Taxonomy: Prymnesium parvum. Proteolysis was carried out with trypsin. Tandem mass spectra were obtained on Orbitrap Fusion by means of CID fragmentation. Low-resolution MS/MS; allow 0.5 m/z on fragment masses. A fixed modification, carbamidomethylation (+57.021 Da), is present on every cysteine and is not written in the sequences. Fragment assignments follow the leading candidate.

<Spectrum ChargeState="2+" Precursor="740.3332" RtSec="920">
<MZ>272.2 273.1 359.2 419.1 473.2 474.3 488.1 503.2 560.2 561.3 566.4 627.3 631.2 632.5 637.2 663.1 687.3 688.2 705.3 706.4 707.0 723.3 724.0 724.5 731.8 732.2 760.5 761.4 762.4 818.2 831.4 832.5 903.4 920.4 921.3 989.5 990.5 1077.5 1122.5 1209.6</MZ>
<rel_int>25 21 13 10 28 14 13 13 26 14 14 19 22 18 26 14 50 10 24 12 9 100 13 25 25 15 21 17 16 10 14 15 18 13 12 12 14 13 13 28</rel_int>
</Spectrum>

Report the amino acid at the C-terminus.
Arginine (R).

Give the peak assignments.
y2 at 272.2 | y3 at 359.2 | y5 or b6-H2O at 473.2 | y6 or b7-H2O at 560.2 | y7 or b8-H2O at 631.2 | y8 at 760.5 | y9 or b10-H2O at 831.4 | b11 at 920.4 | y11 at 989.5

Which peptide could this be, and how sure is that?
ASASSSSAAEASGGSPR (prob. 0.99)

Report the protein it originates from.
Uncharacterized protein (AB1Y20_012930, A0AB34IMR4), residues 194 to 210.

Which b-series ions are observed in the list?
b11.